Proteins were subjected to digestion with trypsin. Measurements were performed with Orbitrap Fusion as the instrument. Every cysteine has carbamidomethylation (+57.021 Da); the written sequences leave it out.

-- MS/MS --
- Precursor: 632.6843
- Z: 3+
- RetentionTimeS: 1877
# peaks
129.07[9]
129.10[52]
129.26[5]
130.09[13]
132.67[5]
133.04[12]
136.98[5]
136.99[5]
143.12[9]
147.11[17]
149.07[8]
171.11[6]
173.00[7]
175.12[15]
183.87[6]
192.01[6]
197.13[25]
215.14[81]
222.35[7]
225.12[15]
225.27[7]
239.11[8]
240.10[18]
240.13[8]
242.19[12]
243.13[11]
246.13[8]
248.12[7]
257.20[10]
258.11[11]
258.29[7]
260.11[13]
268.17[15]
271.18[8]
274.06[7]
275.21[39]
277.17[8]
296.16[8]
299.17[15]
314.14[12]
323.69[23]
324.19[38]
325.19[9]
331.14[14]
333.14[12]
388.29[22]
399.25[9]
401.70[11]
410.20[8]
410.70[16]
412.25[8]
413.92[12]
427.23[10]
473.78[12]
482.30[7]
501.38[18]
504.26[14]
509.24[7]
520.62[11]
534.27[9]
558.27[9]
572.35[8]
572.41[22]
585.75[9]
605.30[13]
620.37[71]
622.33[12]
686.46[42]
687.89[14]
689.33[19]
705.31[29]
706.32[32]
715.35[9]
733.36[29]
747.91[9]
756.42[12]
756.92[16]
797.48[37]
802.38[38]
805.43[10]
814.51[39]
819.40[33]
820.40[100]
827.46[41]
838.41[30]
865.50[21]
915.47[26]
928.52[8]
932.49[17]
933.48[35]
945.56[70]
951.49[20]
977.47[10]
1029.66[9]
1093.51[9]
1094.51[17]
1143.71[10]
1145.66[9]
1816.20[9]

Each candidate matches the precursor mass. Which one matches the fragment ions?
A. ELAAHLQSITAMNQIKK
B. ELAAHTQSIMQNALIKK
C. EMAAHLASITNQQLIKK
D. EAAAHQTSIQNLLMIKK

Answer: B

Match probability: 99%
Matched peaks: [(129.10, "y(1)-18"), (130.09, "y(1)-17"), (147.11, "y(1)"), (215.14, "a(2)"), (225.12, "b(2)-18"), (239.11, "int. HT"), (242.19, "int. IK"), (243.13, "b(2)"), (257.20, "y(2)-18"), (260.11, "int. MQ"), (275.21, "y(2)"), (296.16, "b(3)-18"), (299.17, "int. NAL"), (314.14, "int. QNA"), (388.29, "y(3)"), (399.25, "y(7)-17^2"), (410.70, "b(8)-18^2"), (412.25, "int. NALI"), (427.23, "int. QNAL"), (501.38, "y(4)"), (504.26, "b(5)-18"), (572.41, "y(5)"), (605.30, "b(6)-18"), (686.46, "y(6)"), (687.89, "y(12)^2"), (689.33, "b(13)-18^2"), (733.36, "b(7)-18"), (747.91, "y(13)-17^2"), (756.42, "y(13)^2"), (756.92, "y(13)^2 M+1"), (797.48, "y(7)-17"), (814.51, "y(7)"), (820.40, "b(8)-18"), (827.46, "y(15)^2"), (838.41, "b(8)"), (928.52, "y(8)-17"), (933.48, "b(9)-18"), (945.56, "y(8)"), (951.49, "b(9)"), (1145.66, "y(10)")]